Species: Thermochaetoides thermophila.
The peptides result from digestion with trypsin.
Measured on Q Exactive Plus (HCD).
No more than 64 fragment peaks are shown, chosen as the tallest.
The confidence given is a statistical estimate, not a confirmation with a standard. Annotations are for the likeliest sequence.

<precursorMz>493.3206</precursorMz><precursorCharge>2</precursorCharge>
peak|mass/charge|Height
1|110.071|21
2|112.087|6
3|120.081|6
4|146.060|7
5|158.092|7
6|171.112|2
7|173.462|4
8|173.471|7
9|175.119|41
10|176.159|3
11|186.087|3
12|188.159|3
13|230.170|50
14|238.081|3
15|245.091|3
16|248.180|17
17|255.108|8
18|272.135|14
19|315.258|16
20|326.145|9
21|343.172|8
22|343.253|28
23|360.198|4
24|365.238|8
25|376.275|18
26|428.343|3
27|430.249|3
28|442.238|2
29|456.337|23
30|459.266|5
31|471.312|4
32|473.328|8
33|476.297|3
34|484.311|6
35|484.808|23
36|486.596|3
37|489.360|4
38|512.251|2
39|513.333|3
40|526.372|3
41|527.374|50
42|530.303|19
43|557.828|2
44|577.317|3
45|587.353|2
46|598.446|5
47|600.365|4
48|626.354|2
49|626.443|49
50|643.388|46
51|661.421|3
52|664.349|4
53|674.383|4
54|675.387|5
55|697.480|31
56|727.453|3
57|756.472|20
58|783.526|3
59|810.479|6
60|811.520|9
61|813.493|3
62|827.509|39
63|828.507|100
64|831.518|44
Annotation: 175.119: y1 +R | 360.198: y3 +AN | 459.266: y4 +V | 530.303: y5 +A | 643.388: y6 +L | 343.253: b1 +(tmt)-L | 456.337: b2 +L | 527.374: b3 +A | 626.443: b4 +V | 697.480: b5 +A | 811.520: b6 +N | 158.092: y1-NH3 | 272.135: y2-NH3 | 343.172: y3-NH3 | 442.238: y4-NH3 | 626.354: y6-NH3 | 315.258: a1 | 428.343: a2 | 598.446: a4 | 783.526: a6 | 484.311: precursor-H2O²⁺ | 484.808: precursor-NH3²⁺ | 171.112: int(AV) | 186.087: int(AN) | 112.087: imm. R-NH3 | 230.170: whole tag
Proposed sequence: (tmt)-LLAVANR (99%)
Elemental formula: C41[13C]4H81N12[15N]O11; Theoretical neutral mass: 984.6283 Da; Precursor error: -1.7 ppm; Share of listed intensity explained: 54%; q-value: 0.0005; Taxon: Chaetomium thermophilum; Order not shown by the fragments: none